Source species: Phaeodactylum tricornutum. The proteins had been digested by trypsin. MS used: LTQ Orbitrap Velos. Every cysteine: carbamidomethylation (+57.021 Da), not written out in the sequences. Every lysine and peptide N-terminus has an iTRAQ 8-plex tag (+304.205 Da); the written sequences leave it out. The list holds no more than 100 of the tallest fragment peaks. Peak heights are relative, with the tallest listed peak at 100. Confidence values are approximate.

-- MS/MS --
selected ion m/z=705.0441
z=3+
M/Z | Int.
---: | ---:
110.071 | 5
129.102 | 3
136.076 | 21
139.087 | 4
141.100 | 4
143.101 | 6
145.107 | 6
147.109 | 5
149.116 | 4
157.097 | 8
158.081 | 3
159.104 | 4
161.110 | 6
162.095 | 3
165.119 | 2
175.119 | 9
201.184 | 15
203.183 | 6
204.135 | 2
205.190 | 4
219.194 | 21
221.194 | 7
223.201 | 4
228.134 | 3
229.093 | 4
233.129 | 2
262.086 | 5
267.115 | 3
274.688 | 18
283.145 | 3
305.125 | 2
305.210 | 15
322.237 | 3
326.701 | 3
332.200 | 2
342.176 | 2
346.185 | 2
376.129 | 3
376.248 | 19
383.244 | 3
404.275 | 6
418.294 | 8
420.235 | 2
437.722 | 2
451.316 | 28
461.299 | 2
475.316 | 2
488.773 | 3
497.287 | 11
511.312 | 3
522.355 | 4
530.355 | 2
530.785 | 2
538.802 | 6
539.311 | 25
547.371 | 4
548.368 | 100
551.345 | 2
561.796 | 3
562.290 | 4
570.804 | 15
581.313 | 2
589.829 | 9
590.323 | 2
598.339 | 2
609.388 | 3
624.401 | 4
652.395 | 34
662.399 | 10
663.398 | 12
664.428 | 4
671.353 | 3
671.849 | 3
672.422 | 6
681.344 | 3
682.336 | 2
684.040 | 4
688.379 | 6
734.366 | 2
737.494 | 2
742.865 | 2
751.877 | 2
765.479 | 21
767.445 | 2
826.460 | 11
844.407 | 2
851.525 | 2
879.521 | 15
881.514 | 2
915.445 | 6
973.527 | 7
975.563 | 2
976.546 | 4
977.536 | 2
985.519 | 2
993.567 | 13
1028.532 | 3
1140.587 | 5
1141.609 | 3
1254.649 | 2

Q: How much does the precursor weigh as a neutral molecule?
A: In daltons, 2112.110, from (m/z − 1.00728) × 3.

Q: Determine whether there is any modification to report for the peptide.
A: Yes, record oxidation on M7 and deamidation on N10.

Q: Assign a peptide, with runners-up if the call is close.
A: AYLLNNM[Oxidation]FYN[Deamidated]PK (prob. 99%)

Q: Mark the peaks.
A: [(451.316, "y1"), (548.368, "y2"), (274.688, "y2^2"), (663.398, "y3"), (332.200, "y3^2"), (826.460, "y4"), (973.527, "y5"), (376.248, "b1"), (539.311, "b2"), (652.395, "b3"), (765.479, "b4"), (879.521, "b5"), (993.567, "b6"), (530.355, "y2-H2O"), (976.546, "b6-NH3"), (511.312, "a2"), (624.401, "a3"), (851.525, "a5"), (228.134, "internal LN"), (229.093, "internal NN"), (262.086, "internal NM[Oxidation]"), (342.176, "internal LNN"), (376.129, "internal NNM[Oxidation]"), (136.076, "imm. Y"), (305.210, "cleaved tag")]